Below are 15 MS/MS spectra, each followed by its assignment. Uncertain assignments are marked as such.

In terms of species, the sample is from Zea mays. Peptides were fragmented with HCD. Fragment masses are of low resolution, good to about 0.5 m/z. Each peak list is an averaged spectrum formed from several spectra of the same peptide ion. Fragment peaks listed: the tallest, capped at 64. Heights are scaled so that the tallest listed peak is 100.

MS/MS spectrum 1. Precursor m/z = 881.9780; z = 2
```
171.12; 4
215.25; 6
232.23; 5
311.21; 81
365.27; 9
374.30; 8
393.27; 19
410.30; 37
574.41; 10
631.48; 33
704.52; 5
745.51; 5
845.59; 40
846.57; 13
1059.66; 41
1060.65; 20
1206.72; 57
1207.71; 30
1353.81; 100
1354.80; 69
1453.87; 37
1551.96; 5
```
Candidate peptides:
1. NPVVFFDVTIGSIAAGR [very strong]
Backbone bonds with an ion: 10 of 16
Fragment assignments:
- 232.23: y2 +GR
- 374.30: y4 +AA
- 574.41: y6 +SI
- 631.48: y7 +G
- 845.59: y9 +TI
- 1059.66: y11 +DV
- 1206.72: y12 +F
- 1353.81: y13 +F
- 1551.96: y15 +VV
- 311.21: b3 +NPV
- 410.30: b4 +V
- 704.52: b6 +FF
- 215.25: y2-17
- 393.27: b4-17
- 846.57: y9 iso1
- 1060.65: y11 iso1
- 1207.71: y12 iso1
- 1354.80: y13 iso1

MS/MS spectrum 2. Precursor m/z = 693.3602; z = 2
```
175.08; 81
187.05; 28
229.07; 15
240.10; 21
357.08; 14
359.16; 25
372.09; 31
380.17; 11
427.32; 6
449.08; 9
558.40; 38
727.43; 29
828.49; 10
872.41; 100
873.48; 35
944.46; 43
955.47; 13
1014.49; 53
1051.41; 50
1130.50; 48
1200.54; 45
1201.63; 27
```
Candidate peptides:
1. NAADAASNIQAALR [strong]
Backbone bonds with an ion: 6 of 13
Fragment assignments:
- 175.08: y1 +R
- 359.16: y3 +AL
- 558.40: y5 +QA
- 872.41: y8 +SNI
- 1014.49: y10 +AA
- 1200.54: y12 +AD
- 372.09: b4
- 828.49: b9
- 240.10: b3-17
- 229.07: a3
- 873.48: y8 iso1
- 1201.63: y12 iso1

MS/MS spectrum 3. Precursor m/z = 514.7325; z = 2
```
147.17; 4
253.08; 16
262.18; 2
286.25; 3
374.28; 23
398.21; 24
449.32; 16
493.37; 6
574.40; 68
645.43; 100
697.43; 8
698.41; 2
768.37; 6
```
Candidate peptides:
1. MDHAAEAQR [very strong]
Backbone bonds with an ion: 4 of 8
Fragment assignments:
- 374.28: y3 +AQR
- 574.40: y5 +AE
- 645.43: y6 +A
- 449.32: y8^2 +DH
- 286.25: y2-17

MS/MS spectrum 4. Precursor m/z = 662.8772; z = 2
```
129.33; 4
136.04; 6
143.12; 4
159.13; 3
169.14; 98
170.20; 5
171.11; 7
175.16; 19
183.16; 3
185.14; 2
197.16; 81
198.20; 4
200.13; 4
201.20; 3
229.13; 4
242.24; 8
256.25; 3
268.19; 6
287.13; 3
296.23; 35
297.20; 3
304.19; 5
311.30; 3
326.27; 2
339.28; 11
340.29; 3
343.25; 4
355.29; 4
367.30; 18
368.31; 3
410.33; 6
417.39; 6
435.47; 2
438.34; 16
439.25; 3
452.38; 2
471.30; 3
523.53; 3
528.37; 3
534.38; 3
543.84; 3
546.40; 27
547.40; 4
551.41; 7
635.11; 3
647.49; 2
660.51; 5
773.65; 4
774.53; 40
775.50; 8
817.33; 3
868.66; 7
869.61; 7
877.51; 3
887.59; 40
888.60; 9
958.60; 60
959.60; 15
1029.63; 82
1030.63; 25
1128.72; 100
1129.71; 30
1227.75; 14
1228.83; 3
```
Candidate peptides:
1. PVVAALIDELER [very strong]
Backbone bonds with an ion: 10 of 11
Fragment assignments:
- 175.16: y1 +R
- 304.19: y2 +E
- 417.39: y3 +L
- 546.40: y4 +E
- 774.53: y6 +ID
- 887.59: y7 +L
- 958.60: y8 +A
- 1029.63: y9 +A
- 1128.72: y10 +V
- 1227.75: y11 +V
- 197.16: b2 +PV
- 296.23: b3 +V
- 367.30: b4 +A
- 438.34: b5 +A
- 551.41: b6 +L
- 287.13: y2-17
- 528.37: y4-18
- 869.61: y7-18
- 169.14: a2
- 268.19: a3
- 339.28: a4
- 410.33: a5
- 368.31: b4 iso1
- 439.25: b5 iso1
- 547.40: y4 iso1
- 775.50: y6 iso1
- 888.60: y7 iso1
- 959.60: y8 iso1
- 1030.63: y9 iso1
- 1129.71: y10 iso1
- 1228.83: y11 iso1

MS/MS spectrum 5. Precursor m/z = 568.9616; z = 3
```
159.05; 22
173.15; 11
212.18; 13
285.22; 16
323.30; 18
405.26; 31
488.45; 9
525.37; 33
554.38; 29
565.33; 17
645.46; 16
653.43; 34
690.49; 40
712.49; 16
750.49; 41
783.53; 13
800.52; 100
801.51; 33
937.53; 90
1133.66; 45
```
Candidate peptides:
1. QVIGSSPVHFQTNYK [strong]
Backbone bonds with an ion: 5 of 14
Fragment assignments:
- 525.37: y4
- 653.43: y5 +Q
- 800.52: y6 +F
- 937.53: y7 +H
- 1133.66: y9 +PV
- 783.53: y6-17
- 645.46: y11-18^2
- 323.30: b3-18
- 554.38: b6-18
- 750.49: b8-18
- 801.51: y6 iso1

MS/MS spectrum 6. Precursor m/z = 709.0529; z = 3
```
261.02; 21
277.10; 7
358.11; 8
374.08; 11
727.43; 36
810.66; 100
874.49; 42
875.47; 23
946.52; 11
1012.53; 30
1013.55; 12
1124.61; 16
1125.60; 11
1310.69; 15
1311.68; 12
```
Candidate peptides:
1. NYN(deam)IPLVADIHFAPTVALR [weak]
2. N(deam)YNIPLVADIHFAPTVALR [very weak]
Fragment assignments under the best match:
- 727.43: y7
- 874.49: y8 +F
- 1124.61: y10 +IH
- 1310.69: y12 +AD
- 810.66: y15^2 +PLV
- 261.02: b2-17
- 875.47: y8 iso1
- 1125.60: y10 iso1
- 1311.68: y12 iso1

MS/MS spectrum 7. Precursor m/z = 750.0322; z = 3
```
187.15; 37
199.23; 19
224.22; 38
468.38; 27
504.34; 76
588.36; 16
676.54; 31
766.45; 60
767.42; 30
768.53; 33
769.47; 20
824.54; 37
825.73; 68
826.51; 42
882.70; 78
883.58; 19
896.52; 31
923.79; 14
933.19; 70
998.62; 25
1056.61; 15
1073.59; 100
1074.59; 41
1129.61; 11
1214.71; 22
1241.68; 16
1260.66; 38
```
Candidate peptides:
1. QLAATLDEFWGHLFDYHGK [strong]
Backbone bonds with an ion: 7 of 18
Fragment assignments:
- 504.34: y4
- 766.45: y6 +FD
- 1073.59: y9 +GHL
- 768.53: y12^2 +EFW
- 825.73: y13^2 +D
- 882.70: y14^2 +L
- 933.19: y15^2 +T
- 588.36: b10^2
- 998.62: y8-18
- 1056.61: y9-17
- 1241.68: y10-18
- 224.22: b2-18
- 468.38: b5-17
- 824.54: b8-18
- 1214.71: b11-18
- 676.54: b12-18^2 or b17-18^3
- 767.42: y6 iso1
- 1074.59: y9 iso1

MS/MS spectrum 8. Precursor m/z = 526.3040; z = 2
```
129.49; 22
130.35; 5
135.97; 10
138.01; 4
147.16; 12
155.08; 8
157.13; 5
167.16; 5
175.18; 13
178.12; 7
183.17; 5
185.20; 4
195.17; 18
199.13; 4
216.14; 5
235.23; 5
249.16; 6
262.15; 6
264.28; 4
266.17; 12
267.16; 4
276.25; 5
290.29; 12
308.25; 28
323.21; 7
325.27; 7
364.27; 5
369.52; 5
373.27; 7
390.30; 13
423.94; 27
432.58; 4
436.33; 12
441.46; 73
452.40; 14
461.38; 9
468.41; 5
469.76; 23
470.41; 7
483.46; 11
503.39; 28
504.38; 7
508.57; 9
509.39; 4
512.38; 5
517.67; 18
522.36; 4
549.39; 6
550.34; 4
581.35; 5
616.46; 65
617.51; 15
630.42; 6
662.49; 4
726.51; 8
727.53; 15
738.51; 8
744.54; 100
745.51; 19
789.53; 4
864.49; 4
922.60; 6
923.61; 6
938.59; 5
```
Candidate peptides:
1. LGHQLLNTR [very strong]
Backbone bonds with an ion: 8 of 8
Fragment assignments:
- 175.18: y1 +R
- 276.25: y2 +T
- 390.30: y3 +N
- 503.39: y4 +L
- 616.46: y5 +L
- 744.54: y6 +Q
- 441.46: y7^2 +H
- 938.59: y8 +G
- 469.76: y8^2
- 308.25: b3 +LGH
- 436.33: b4 +Q
- 549.39: b5 +L
- 662.49: b6 +L
- 157.13: y1-18
- 373.27: y3-17
- 726.51: y6-18
- 727.53: y6-17
- 864.49: y7-17
- 290.29: b3-18
- 517.67: precursor-18^2
- 504.38: y4 iso1
- 617.51: y5 iso1
- 745.51: y6 iso1

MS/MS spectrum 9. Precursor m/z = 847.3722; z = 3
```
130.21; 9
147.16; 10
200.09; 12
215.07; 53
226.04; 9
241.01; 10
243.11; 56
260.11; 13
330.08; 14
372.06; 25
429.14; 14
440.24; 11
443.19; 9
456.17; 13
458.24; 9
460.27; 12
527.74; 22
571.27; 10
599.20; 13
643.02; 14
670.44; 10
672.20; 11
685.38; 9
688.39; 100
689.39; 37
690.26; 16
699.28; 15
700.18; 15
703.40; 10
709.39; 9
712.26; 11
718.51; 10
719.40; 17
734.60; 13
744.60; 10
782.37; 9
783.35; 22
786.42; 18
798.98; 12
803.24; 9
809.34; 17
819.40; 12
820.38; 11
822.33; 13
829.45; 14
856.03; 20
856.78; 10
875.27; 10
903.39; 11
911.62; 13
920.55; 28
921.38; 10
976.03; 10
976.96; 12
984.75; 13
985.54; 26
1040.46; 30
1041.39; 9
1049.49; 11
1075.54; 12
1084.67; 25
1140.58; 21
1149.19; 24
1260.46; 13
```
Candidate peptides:
1. LEEAQEEN(deam)GAAHANGDAEETQTPK [very strong]
Backbone bonds with an ion: 12 of 23
Fragment assignments:
- 147.16: y1 +K
- 703.40: y6
- 903.39: y8 +AE
- 1075.54: y10 +GD
- 1260.46: y12 +AN
- 699.28: y13^2 +H
- 798.98: y16^2 +GAA
- 856.78: y17^2 +N(deam)
- 985.54: y19^2 +EE
- 1049.49: y20^2 +Q
- 243.11: b2 +LE
- 372.06: b3 +E
- 443.19: b4 +A
- 571.27: b5 +Q
- 829.45: b7 +EE
- 819.40: b16^2
- 456.17: y4-17
- 685.38: y6-18
- 1040.46: y20-18^2
- 215.07: a2
- 226.04: y2-18 or b2-17

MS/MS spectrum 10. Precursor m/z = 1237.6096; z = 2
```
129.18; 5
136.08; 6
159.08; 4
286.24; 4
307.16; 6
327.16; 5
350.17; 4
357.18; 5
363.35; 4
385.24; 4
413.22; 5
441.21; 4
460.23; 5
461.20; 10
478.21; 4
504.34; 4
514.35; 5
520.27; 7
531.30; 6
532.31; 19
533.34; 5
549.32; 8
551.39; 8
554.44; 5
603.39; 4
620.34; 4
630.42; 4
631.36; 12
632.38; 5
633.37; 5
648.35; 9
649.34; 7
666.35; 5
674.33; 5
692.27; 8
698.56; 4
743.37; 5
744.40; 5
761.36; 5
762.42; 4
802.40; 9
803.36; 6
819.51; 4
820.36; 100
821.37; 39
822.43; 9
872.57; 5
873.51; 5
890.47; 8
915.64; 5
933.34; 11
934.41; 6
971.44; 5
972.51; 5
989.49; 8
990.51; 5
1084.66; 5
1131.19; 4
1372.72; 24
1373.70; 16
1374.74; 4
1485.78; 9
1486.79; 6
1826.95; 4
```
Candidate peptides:
1. QYADAVIEVLPTQLIPGDDEC(cam)K [very strong]
Backbone bonds with an ion: 13 of 21
Fragment assignments:
- 307.16: y2 +C(cam)K
- 551.39: y4 +DE
- 666.35: y5 +D
- 820.36: y7 +PG
- 933.34: y8 +I
- 1372.72: y12
- 1485.78: y13 +L
- 1826.95: y16 +IEV
- 363.35: b3 +QYA
- 478.21: b4 +D
- 549.32: b5 +A
- 648.35: b6 +V
- 761.36: b7 +I
- 890.47: b8 +E
- 989.49: b9 +V
- 129.18: y1-18
- 802.40: y7-18
- 460.23: b4-18
- 461.20: b4-17
- 531.30: b5-18
- 532.31: b5-17
- 630.42: b6-18
- 631.36: b6-17
- 744.40: b7-17
- 872.57: b8-18
- 971.44: b9-18
- 972.51: b9-17
- 1084.66: b10-18
- 620.34: a6
- 136.08: imm. Y
- 632.38: b6-17 iso1
- 821.37: y7 iso1
- 934.41: y8 iso1
- 990.51: b9 iso1
- 1373.70: y12 iso1
- 1486.79: y13 iso1

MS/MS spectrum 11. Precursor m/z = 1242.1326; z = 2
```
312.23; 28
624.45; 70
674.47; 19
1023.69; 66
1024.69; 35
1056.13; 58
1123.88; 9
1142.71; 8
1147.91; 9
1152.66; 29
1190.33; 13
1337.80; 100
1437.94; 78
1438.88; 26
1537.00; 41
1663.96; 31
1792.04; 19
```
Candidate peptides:
1. NFLPGYQQVVQGEWNVAGIAHR [strong]
Backbone bonds with an ion: 7 of 21
Fragment assignments:
- 312.23: y2 +HR
- 624.45: y6
- 1023.69: y9 +WNV
- 1152.66: y10 +E
- 1337.80: y12 +QG
- 1663.96: y15 +QVV
- 1792.04: y16 +Q
- 674.47: b6-18
- 1024.69: y9 iso1

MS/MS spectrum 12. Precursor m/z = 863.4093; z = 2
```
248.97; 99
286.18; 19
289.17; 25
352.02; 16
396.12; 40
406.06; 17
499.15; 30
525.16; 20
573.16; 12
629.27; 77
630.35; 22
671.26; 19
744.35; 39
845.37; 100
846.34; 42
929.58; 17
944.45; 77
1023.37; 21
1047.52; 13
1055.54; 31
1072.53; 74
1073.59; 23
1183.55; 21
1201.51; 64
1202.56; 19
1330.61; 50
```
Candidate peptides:
1. M(ox)TFEEQVTDININR [very strong]
Backbone bonds with an ion: 9 of 13
Fragment assignments:
- 289.17: y2 +NR
- 629.27: y5 +INI
- 744.35: y6 +D
- 845.37: y7 +T
- 944.45: y8 +V
- 1072.53: y9 +Q
- 1201.51: y10 +E
- 1330.61: y11 +E
- 248.97: b2 +M(ox)T
- 396.12: b3 +F
- 525.16: b4 +E
- 1055.54: y9-17
- 1183.55: y10-18
- 630.35: y5 iso1
- 846.34: y7 iso1
- 1073.59: y9 iso1
- 1202.56: y10 iso1

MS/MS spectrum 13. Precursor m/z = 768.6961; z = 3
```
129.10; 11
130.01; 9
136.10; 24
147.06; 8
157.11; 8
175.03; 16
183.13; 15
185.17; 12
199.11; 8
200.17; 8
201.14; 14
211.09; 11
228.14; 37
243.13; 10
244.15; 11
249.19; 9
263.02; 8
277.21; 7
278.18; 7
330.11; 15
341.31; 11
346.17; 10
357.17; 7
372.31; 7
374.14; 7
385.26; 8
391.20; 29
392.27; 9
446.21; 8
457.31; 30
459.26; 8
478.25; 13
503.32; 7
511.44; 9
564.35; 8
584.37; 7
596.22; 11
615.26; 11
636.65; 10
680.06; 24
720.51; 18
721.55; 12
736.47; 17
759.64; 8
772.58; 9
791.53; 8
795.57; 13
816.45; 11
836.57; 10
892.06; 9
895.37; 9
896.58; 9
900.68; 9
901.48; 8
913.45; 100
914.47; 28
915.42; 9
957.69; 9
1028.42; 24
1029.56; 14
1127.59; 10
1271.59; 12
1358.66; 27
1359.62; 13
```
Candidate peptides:
1. LNYLEEAISGSVDPSNHSSER [very strong]
Backbone bonds with an ion: 11 of 20
Fragment assignments:
- 175.03: y1 +R
- 478.25: y4 +SSE
- 615.26: y5 +H
- 816.45: y7 +SN
- 913.45: y8 +P
- 457.31: y8^2
- 1028.42: y9 +D
- 1127.59: y10 +V
- 564.35: y10^2
- 1271.59: y12 +GS
- 636.65: y12^2
- 1358.66: y13 +S
- 680.06: y13^2
- 736.47: y14^2 +I
- 228.14: b2 +LN
- 157.11: y1-18
- 895.37: y8-18
- 892.06: y17-18^2
- 211.09: b2-17
- 391.20: y3 or b3
- 836.57: y16^2 or b16-18^2
- 957.69: y18^2 or b18^2
- 136.10: imm. Y
- 914.47: y8 iso1
- 1029.56: y9 iso1
- 1359.62: y13 iso1

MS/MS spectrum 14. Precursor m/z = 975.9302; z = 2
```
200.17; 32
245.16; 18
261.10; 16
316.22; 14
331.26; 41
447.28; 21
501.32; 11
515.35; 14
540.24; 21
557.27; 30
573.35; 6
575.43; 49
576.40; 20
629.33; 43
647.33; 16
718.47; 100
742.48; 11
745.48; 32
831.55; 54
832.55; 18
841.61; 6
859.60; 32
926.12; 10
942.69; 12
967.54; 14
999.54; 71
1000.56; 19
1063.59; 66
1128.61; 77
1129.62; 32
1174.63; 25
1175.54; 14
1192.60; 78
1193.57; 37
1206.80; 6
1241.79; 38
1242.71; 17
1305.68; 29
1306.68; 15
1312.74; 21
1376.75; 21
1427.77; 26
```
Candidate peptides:
1. QAMEDAIEGM(ox)NGLDLDGR [very strong]
Backbone bonds with an ion: 9 of 17
Fragment assignments:
- 575.43: y5
- 745.48: y7 +GL
- 859.60: y8 +N
- 1063.59: y10 +GM(ox)
- 1192.60: y11 +E
- 1305.68: y12 +I
- 1376.75: y13 +A
- 200.17: b2 +QA
- 331.26: b3 +M
- 1206.80: b11
- 841.61: y8-18
- 1174.63: y11-18
- 557.27: b5-18
- 629.33: b6-17
- 742.48: b7-17
- 576.40: y5 iso1
- 1175.54: y11-18 iso1
- 1193.57: y11 iso1
- 1306.68: y12 iso1

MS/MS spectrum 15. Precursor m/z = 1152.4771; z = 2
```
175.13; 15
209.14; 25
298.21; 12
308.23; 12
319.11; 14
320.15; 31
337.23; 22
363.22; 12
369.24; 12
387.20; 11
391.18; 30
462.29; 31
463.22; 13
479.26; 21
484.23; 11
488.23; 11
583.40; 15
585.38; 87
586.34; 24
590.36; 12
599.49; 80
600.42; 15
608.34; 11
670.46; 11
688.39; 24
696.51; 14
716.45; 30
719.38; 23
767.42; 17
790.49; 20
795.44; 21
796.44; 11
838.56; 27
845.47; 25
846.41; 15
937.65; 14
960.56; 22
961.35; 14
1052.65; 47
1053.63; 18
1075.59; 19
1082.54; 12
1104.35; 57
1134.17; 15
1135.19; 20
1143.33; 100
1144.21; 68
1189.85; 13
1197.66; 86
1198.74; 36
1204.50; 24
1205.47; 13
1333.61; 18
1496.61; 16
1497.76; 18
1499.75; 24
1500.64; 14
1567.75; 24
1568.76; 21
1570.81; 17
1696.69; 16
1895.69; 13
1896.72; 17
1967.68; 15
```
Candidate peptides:
1. QAHAAQ(deam)EAYEEDDEMPGGAQR [very strong]
Backbone bonds with an ion: 16 of 20
Fragment assignments:
- 175.13: y1 +R
- 488.23: y5
- 585.38: y6 +P
- 716.45: y7 +M
- 845.47: y8 +E
- 960.56: y9 +D
- 1075.59: y10 +D
- 1204.50: y11 +E
- 1333.61: y12 +E
- 1496.61: y13 +Y
- 1567.75: y14 +A
- 1696.69: y15 +E
- 1896.72: y17 +AQ(deam)
- 337.23: b3 +QAH
- 479.26: b5 +AA
- 608.34: b6 +Q(deam)
- 937.65: b17^2
- 319.11: b3-18
- 320.15: b3-17
- 391.18: b4-17
- 462.29: b5-17
- 590.36: b6-18
- 719.38: b7-18
- 790.49: b8-18
- 1082.54: b10-18
- 1143.33: precursor-18^2
- 463.22: b5-17 iso1
- 586.34: y6 iso1
- 846.41: y8 iso1
- 1205.47: y11 iso1
- 1497.76: y13 iso1
- 1568.76: y14 iso1